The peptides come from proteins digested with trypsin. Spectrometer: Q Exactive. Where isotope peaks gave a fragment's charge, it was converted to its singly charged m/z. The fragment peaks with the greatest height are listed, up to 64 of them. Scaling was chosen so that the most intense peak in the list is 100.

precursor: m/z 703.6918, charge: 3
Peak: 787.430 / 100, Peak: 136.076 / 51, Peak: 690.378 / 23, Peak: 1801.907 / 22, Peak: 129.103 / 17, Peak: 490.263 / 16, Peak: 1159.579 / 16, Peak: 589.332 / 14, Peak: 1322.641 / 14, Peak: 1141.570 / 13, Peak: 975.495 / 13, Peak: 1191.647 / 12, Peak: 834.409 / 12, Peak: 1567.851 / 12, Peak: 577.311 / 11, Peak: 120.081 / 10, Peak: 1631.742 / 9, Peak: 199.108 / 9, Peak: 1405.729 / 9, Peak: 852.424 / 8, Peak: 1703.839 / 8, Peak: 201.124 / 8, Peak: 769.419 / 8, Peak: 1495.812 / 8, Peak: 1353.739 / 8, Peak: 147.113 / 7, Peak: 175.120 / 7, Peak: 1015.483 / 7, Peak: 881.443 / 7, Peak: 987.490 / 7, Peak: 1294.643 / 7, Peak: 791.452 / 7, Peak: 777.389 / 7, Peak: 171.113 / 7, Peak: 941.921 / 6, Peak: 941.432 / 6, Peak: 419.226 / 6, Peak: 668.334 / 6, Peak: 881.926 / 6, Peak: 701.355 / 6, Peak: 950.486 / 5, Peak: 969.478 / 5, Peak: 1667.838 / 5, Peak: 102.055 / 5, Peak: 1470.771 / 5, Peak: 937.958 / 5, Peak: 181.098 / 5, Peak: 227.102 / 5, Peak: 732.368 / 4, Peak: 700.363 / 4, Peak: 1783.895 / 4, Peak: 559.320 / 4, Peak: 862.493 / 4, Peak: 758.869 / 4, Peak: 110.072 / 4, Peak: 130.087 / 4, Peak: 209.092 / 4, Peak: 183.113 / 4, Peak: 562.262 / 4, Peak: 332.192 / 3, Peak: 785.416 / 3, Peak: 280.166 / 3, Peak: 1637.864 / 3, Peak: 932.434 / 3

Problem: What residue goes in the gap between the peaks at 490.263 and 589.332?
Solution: The residue mass of valine (V) is 99.068, which matches the gap of 99.069.

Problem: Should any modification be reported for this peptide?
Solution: Yes, the peptide carries cyclisation to pyroglutamate on the N-terminus.

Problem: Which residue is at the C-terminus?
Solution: It is lysine (K).

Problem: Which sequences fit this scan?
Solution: (pyro)-QPVPESRPTPSYPTVASNAK [99%]

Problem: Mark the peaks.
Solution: imm E 102.055, y1-H2O 129.103, y1-NH3 130.087, imm Y 136.076, y1 147.113, int(VA) 171.113, a2 181.098, int(PT) 199.108, y2-NH3 201.124, b2 209.092, int(PE) 227.102, a3 280.166, y3 332.192, y4 419.226, y5 490.263, y6 589.332, int(PESRPT) 668.334, y7 690.378, y8-H2O 769.419, b7 777.389, y8 787.430, b18-NH3++ 937.958, y9 950.486, b9 975.495, b11-H2O 1141.570, b11 1159.579, a12 1294.643, b12 1322.641, y14-H2O 1470.771, y17-H2O 1783.895, y17 1801.907

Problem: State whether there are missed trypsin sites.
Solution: Zero.

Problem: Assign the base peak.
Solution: m/z 787.430: y8, the last 8 residues (PTVASNAK), charge 1+.